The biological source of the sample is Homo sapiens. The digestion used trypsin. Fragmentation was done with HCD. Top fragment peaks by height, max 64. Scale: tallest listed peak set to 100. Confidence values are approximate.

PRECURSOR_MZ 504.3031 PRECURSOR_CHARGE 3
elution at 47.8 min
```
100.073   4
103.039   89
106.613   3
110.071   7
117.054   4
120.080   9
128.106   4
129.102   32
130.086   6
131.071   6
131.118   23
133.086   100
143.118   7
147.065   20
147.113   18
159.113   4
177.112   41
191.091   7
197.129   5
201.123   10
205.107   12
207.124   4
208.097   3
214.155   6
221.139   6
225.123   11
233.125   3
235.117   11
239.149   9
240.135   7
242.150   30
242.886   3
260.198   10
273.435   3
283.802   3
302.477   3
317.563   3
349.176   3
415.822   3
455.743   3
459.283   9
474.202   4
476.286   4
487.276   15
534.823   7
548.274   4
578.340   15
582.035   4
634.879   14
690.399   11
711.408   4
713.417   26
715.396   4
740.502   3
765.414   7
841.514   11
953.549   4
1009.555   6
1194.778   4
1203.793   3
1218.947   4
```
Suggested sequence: LQLSVQKPEQVIK picked at isotope +1
Probability correct: 0.90
Formula: C68H120N18O20; Explained intensity: 29%; Backbone bonds with an ion: 7 of 12; Source protein: Mediator of RNA polymerase II transcription subunit 28 (MED28, Q9H204); Position in protein: 100-112; Taxon: Homo sapiens; Neutral mass: 1509.887 Da (M+1 peak); Order not shown by the fragments: L1-Q2, V5-Q6, P8-V11
Fragment matches:
- y_1-H2O, 129.102
- y_1-NH3, 130.086
- y_1, 147.113
- a_2, 214.155
- b_2-NH3, 225.123
- b_2, 242.150
- y_2, 260.198
- y_8-H2O++, 476.286
- y_9++, 534.823
- y_10++, 578.340
- y_11++, 634.879
- y_12-NH3++, 690.399
- y_6, 713.417
- y_7, 841.514